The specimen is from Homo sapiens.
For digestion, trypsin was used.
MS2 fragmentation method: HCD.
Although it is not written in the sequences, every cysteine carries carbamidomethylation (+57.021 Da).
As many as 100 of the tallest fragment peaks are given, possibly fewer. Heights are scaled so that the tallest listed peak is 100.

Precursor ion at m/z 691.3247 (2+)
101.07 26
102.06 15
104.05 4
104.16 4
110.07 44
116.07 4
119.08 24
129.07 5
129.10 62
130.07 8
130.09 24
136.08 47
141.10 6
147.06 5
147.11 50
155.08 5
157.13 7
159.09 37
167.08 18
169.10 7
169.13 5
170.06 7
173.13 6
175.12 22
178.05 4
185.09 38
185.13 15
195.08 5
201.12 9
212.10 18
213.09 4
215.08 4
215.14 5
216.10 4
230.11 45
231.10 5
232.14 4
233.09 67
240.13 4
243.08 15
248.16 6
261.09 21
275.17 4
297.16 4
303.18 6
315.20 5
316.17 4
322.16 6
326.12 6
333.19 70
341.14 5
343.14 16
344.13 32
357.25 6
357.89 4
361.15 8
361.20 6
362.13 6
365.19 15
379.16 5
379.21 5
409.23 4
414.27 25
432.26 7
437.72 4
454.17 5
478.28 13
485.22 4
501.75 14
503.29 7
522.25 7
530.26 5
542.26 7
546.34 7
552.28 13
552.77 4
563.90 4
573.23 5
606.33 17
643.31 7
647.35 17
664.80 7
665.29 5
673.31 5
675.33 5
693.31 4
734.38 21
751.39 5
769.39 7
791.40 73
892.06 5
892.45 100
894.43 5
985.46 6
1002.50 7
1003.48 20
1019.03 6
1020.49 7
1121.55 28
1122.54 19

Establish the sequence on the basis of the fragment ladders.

In neutral form, the 2+ precursor at m/z 691.3247 has a mass of 1380.635 Da.

y series, C-terminal residue first, counted from water plus a proton (19.018):
y1 147.11: +128.09 = K
y2 333.19: +186.08 = W
y3 432.26: +99.07 = V
y4 503.29: +71.03 = A
y6 647.35: +144.06 = a gap that could be G + S
y7 734.38: +87.03 = S
y8 791.40: +57.02 = G
y9 892.45: +101.05 = T
y11 1121.55: +229.10 = a gap that could be Q + T
Interval from the last y ion to the full peptide (MH+): 260.09 = a gap that could be E + M

From the N-terminus, the b series, with one proton (1.007) as its origin:
b2 261.09: +260.08 = a gap that could be E + M
b3 362.13: +101.04 = T

The complement of y 892.45 lies 128.07 from b 362.13: Q

Partial sequence: {260.08}TQTGS{144.06}AVWK.

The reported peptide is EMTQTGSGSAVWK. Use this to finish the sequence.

- EM: calculated 260.083, observed 260.08
- GS: calculated 144.053, observed 144.06
The whole peptide comes to 1380.634 Da, against 1380.635 measured.

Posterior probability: 99%
Assigned peaks: 101.07 (imm. Q) | 102.06 (a1) | 104.05 (imm. M) | 129.10 (y1-H2O) | 130.09 (y1-NH3) | 147.11 (y1) | 159.09 (imm. W) | 212.10 (int. TQ-H2O) | 216.10 (int. GSA) | 230.11 (int. TQ) | 233.09 (a2) | 243.08 (b2-H2O) | 261.09 (b2) | 316.17 (y2-NH3) | 333.19 (y2) | 343.14 (int. MTQ-H2O) | 344.13 (b3-H2O) | 361.15 (int. MTQ) | 362.13 (b3) | 432.26 (y3) | 437.72 (y9-H2O++) | 501.75 (y10-H2O++) | 503.29 (y4) | 552.28 (y11-H2O++) | 552.77 (y11-NH3++) | 573.23 (b5-H2O) | 647.35 (y6) | 734.38 (y7) | 791.40 (y8) | 892.45 (y9) | 1002.50 (y10-H2O) | 1003.48 (y10-NH3) | 1121.55 (y11)